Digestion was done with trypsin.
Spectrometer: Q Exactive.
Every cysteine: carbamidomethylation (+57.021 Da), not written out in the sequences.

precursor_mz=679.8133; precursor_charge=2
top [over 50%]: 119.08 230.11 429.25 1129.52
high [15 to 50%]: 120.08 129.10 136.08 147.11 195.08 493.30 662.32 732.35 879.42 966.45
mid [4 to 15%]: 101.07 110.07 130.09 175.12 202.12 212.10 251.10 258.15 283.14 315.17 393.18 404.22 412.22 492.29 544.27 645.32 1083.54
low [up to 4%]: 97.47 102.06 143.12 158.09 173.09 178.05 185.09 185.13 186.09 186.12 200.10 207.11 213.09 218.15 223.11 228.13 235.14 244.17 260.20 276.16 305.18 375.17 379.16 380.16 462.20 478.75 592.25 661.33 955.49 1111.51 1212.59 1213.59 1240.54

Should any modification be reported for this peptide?
None to report.

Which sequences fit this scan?
TQYSFSTDPNAK (0.99)

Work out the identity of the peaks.
147.11 [y(1) +K] | 218.15 [y(2) +A] | 429.25 [y(4) +PN] | 544.27 [y(5) +D] | 645.32 [y(6) +T] | 732.35 [y(7) +S] | 879.42 [y(8) +F] | 966.45 [y(9) +S] | 1129.52 [y(10) +Y] | 230.11 [b(2) +TQ] | 393.18 [b(3) +Y] | 129.10 [y(1)-H2O] | 130.09 [y(1)-NH3] | 315.17 [y(3)-NH3] | 412.22 [y(4)-NH3] | 1111.51 [y(10)-H2O] | 1240.54 [y(11)-NH3] | 212.10 [b(2)-H2O] | 213.09 [b(2)-NH3] | 375.17 [b(3)-H2O] | 462.20 [b(4)-H2O] | 202.12 [a(2)] | 158.09 [int(NA-CO)] | 186.09 [int(NA)] | 223.11 [int(YS-CO)] | 251.10 [int(YS)] | 283.14 [int(PNA)] | 379.16 [int(QYS)] | 101.07 [imm Q] | 120.08 [imm F] | 136.08 [imm Y]